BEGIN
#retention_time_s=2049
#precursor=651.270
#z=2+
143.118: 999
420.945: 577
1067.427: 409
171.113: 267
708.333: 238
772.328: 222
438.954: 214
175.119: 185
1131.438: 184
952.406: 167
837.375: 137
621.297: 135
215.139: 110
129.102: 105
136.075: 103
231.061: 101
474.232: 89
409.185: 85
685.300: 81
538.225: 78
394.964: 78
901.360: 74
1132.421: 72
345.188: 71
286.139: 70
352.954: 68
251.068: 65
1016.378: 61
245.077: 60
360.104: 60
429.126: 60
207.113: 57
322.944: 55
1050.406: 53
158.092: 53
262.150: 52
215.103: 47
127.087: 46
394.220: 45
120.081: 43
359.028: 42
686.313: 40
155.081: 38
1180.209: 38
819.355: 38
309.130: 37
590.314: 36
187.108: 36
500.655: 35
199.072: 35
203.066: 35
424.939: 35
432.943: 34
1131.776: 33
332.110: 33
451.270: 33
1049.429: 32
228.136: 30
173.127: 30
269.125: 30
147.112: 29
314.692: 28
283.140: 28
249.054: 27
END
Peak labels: 120.081 [imm. F], 143.118 [a2], 158.092 [y1-NH3], 171.113 [b2], 175.119 [y1], 262.150 [y2], 286.139 [b3], 332.110 [DES internal], 345.188 [y3-CH4SO], 360.104 [DDE internal], 409.185 [y3], 474.232 [y4-CH4SO], 538.225 [y4], 621.297 [y5-CH4SO], 685.300 [y5], 708.333 [y6-CH4SO], 772.328 [y6], 837.375 [y7-CH4SO], 901.360 [y7], 1067.427 [y9-CH4SO], 1131.438 [y9]
Plausible peptides: {"AVDDESFEM[Oxidation]SR": "99%"}
Calculated mass: 1300.5241 Da
Explained intensity: 55%
Bond coverage: 9 of 10
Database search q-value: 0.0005
Protein: N-terminal acetyltransferase B complex subunit NAA25 homolog (PTSG_11159, F2USL3)
Location: 175-185
Species: Salpingoeca rosetta

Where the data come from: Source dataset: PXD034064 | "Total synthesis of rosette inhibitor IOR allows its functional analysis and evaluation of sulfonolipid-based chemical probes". The peptides come from proteins digested with trypsin.